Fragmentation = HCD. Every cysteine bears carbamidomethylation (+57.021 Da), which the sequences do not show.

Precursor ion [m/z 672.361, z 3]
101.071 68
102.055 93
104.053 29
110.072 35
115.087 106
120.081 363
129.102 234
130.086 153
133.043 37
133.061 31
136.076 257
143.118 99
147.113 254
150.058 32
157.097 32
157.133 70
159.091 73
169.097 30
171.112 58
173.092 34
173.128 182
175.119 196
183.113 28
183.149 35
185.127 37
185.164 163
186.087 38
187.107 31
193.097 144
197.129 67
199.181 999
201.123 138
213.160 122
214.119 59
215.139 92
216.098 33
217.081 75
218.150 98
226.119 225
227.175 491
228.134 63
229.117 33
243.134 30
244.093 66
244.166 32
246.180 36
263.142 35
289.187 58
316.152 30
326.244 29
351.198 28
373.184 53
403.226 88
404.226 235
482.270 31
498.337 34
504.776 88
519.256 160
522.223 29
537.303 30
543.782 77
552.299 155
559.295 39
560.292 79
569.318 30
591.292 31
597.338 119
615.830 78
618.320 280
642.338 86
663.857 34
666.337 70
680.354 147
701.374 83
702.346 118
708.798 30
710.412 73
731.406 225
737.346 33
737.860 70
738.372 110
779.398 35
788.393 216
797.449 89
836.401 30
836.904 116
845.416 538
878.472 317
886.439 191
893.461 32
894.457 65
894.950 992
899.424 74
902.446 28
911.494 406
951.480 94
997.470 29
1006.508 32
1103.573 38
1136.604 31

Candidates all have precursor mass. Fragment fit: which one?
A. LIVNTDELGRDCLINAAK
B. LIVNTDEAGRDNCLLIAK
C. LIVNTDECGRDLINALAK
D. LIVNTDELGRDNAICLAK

The answer is A, LIVNTDELGRDCLINAAK. Ion types: b and y; matched: 14 for A, 11 for B, 11 for C and 12 for D.

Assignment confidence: 0.99
Annotation: 147.113 -> y1 | 218.150 -> y2 | 289.187 -> y3 | 403.226 -> y4 | 559.295 -> y10++ | 615.830 -> y11++ | 680.354 -> y12++ | 737.860 -> y13++ | 788.393 -> y14++ | 845.416 -> y15++ | 894.950 -> y16++ | 951.480 -> y17++ | 227.175 -> b2 | 326.244 -> b3 | 129.102 -> y1-H2O | 130.086 -> y1-NH3 | 201.123 -> y2-NH3 | 886.439 -> y8-H2O | 836.401 -> y15-H2O++ | 836.904 -> y15-NH3++ | 199.181 -> a2 | 143.118 -> int(LG-CO) | 171.112 -> int(LG) | 185.164 -> int(IV-CO) | 186.087 -> int(NA) | 213.160 -> int(IV) | 214.119 -> int(VN) | 215.139 -> int(EL-CO) | 216.098 -> int(NT) | 217.081 -> int(TD) | 228.134 -> int(IN) | 243.134 -> int(EL) | 102.055 -> immonium E | 133.043 -> immonium C(cam)